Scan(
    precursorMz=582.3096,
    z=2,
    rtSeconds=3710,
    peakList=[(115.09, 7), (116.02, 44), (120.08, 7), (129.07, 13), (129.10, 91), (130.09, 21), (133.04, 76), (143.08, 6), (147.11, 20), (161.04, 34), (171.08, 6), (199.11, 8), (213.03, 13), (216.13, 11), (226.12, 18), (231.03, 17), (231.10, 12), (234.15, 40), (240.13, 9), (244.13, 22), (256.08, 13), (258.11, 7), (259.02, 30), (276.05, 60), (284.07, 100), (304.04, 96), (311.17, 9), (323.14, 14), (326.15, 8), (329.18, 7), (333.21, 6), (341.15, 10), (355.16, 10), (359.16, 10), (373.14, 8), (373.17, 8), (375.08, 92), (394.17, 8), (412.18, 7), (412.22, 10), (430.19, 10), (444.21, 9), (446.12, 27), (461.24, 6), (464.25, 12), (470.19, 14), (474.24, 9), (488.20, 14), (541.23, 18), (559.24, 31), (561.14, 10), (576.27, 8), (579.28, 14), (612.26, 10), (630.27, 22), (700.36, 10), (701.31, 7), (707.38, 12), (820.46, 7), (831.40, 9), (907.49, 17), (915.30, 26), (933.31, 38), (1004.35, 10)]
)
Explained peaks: y1 +K = 147.11; y2 +S = 234.15; y3 +V = 333.21; y4 +M = 464.25; y5 +D = 579.28; y6 +K = 707.38; y7 +L = 820.46; y8 +S = 907.49; b2 +GA = 129.07; b7 = 700.36; b8 +M = 831.40; y1-H2O = 129.10; y1-NH3 = 130.09; y2-H2O = 216.13; b4-H2O = 326.15
Top candidate: GAQSLKDMVSK
Probability: 0.90
Competing matches: -
Mods: none; Precursor mass error: +2.6 ppm; Bonds covered: 9 of 10; From protein: 6-phosphogluconate dehydrogenase, decarboxylating (Pgd, Q9DCD0); Position in protein: 54-64; Measured neutral mass: 1162.605 Da; Cleavage: one end was not made by the enzyme

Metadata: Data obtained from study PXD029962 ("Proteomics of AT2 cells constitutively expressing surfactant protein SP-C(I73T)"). The sample was obtained from Mus musculus. Recorded for this sample: strain: C57BL/6J; material: isolated lung alveolar type 2 cells; genotype: Sftpc I73T knock-in with Emc3 deletion in AT2 cells (I73T/CreERT;Emc3 flox/flox). The sample was digested using trypsin. Instrument = Q Exactive HF; fragmentation = HCD.